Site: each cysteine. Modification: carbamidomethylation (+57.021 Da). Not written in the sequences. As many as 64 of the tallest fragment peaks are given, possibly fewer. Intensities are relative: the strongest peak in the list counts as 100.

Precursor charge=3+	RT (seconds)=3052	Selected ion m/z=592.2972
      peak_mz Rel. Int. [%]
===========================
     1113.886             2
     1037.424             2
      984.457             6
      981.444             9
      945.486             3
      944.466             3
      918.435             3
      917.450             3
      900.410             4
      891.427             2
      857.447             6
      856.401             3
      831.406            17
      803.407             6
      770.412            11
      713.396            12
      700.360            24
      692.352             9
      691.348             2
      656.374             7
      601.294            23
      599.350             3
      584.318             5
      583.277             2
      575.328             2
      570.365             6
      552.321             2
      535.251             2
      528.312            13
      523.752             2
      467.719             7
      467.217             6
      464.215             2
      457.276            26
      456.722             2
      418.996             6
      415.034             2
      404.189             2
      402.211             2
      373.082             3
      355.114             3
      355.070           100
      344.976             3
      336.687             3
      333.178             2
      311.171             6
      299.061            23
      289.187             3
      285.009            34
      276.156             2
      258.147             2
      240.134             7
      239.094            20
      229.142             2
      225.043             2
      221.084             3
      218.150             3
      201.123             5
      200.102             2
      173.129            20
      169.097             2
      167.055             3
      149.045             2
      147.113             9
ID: VTREDVMSSGGGAAPAAAK
Reliability: very high, 99%
Theoretical neutral mass: 1773.8679 Da
Matched intensity: 41%
Protein match: Dihydrolipoamide acetyltransferase component of pyruvate dehydrogenase complex (B9G79_14600, A0A1Z3NB79)
Protein positions: 274-292
Neutral mass: 1773.870 Da
Stretches of unproven order: V1-T2, R3-D5, P15-A16
Annotated peaks: 457.28 = y5; 700.36 = b6; 601.29 = b5; 173.13 = a2; 831.41 = b7; 528.31 = y6; 713.40 = y9; 770.41 = y10; 147.11 = y1; 656.37 = y8; 240.13 = internal AAP; 857.45 = y11; 803.41 = a7; 311.17 = internal AAPA; 201.12 = b2; 918.44 = b8; 218.15 = y2; 599.35 = y7; 289.19 = y3; 200.10 = internal GAA; 583.28 = b5-H2O; 229.14 = y5^2

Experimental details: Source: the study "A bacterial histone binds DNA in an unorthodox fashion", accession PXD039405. Experimental condition: organism: Bdellovibrio bacteriovorus; material: cells; extract: whole cell extract; method: Q Exactive, HCD, 120 min gradient. The protease used was trypsin. MS2 fragmentation method: HCD.